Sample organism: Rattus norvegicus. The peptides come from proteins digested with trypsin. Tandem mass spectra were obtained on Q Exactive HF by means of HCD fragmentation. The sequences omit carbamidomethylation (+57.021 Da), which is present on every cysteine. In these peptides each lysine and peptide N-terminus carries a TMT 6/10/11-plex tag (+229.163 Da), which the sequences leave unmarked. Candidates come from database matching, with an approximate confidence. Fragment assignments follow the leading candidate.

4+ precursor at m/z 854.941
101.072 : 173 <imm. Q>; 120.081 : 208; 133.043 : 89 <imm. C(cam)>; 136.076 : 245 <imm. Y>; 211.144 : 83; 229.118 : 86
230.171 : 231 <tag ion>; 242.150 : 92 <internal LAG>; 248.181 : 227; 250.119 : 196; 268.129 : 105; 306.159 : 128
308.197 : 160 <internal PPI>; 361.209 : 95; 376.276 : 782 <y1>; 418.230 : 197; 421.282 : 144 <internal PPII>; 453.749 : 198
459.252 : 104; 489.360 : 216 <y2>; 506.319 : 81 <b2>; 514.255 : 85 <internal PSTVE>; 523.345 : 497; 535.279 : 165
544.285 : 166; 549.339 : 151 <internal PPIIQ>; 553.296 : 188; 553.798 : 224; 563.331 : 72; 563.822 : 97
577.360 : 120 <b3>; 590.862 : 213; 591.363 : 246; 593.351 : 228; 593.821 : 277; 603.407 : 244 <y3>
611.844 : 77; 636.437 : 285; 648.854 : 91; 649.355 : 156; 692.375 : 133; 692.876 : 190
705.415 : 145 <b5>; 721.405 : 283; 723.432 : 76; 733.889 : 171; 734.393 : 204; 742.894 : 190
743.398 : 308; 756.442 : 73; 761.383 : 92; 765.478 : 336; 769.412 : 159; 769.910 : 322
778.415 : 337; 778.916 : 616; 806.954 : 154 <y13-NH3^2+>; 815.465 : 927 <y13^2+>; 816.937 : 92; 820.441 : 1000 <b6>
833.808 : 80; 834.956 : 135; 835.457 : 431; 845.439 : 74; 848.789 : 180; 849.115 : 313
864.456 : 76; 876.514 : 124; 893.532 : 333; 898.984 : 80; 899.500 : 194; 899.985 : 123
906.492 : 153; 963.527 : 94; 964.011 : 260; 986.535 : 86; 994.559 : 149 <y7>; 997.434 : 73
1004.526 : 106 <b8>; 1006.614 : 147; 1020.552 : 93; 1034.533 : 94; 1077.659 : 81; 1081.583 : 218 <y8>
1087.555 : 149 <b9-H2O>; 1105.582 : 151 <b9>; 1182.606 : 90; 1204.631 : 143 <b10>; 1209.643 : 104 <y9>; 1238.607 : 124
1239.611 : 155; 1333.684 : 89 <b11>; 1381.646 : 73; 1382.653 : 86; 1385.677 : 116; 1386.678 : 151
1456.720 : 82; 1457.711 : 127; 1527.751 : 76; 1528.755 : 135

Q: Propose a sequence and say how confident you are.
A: YLAGADPSTVEMCYPPIIQSGGNYNLK
ID confidence: confident, 99%

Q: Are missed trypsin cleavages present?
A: The peptide contains none.

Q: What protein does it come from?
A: FACT complex subunit (Supt16h, D4A4J0), residues 230 to 256.